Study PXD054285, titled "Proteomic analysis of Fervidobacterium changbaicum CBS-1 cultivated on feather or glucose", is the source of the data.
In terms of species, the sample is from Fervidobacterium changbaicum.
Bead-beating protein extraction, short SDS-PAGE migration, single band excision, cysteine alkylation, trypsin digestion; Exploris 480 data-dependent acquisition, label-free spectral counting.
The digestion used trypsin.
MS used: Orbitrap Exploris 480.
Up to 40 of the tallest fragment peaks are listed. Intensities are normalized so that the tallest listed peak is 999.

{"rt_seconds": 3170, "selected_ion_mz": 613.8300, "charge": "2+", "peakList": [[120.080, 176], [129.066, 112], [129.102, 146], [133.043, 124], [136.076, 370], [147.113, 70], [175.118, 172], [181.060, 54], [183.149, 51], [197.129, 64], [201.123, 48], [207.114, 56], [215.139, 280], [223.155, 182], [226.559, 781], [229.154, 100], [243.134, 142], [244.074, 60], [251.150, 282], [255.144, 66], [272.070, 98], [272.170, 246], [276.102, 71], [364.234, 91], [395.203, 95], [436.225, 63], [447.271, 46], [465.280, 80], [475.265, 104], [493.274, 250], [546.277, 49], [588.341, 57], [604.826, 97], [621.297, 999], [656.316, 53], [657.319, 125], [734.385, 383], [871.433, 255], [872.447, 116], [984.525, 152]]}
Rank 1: EILHIPEGYR
Probability: 99%
Could also be: none
Mods: none; Mass error: -0.1 ppm; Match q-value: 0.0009; From protein: Nitroreductase (CBS1_09875, A0ABX5QUY7); Residues: 131-140; Order not shown by the fragments: E1-I2, P6-E7, G8-Y9
Fragment ions: {"Y immonium": 136.076, "y1": 175.118, "a2": 215.139, "int LH-CO": 223.155, "b2": 243.134, "int LH": 251.150, "int ILH": 364.234, "y3": 395.203, "y7++": 436.225, "a4": 465.280, "b4-H2O": 475.265, "b4": 493.274, "b5-H2O": 588.341, "p-H2O++": 604.826, "y5": 621.297, "y6": 734.385, "y7": 871.433, "y8": 984.525}